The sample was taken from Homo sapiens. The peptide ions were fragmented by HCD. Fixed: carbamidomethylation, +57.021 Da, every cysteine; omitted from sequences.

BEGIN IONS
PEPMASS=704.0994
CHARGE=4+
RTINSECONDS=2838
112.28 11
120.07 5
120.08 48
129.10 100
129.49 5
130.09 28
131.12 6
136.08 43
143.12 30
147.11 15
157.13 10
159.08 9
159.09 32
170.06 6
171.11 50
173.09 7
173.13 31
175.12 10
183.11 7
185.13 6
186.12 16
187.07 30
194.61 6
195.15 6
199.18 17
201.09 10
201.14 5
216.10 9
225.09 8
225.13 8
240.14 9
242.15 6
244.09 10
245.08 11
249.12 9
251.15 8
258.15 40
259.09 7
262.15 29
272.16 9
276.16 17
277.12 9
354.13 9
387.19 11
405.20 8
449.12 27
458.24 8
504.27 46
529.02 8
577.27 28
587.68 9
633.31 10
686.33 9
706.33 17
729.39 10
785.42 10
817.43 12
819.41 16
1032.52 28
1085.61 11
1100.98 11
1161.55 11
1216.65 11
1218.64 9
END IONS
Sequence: [Carbamyl]-AAMLGNSEDHTALSRALSQLAEVEEK, 90%
Modifications: carbamylation on the N-terminus | Molecular formula: C116H193N35O44S | Mass error: +0.8 ppm | Share of listed intensity explained: 33% | From protein: Sorting nexin-2 (SNX2, O60749) | Protein's organism: Homo sapiens | Residues whose order the peaks leave open: A1-R15, A16-L17, S18-Q19, L20-A21
Fragment assignments: {"129.10": "y1-H2O", "504.27": "y4", "258.15": "y2-H2O", "130.09": "y1-NH3", "1032.52": "y9", "276.16": "y2", "147.11": "y1", "817.43": "y7", "387.19": "y3-H2O", "1216.65": "y11", "633.31": "y5", "686.33": "y6-H2O", "272.16": "internal ALS", "405.20": "y3"}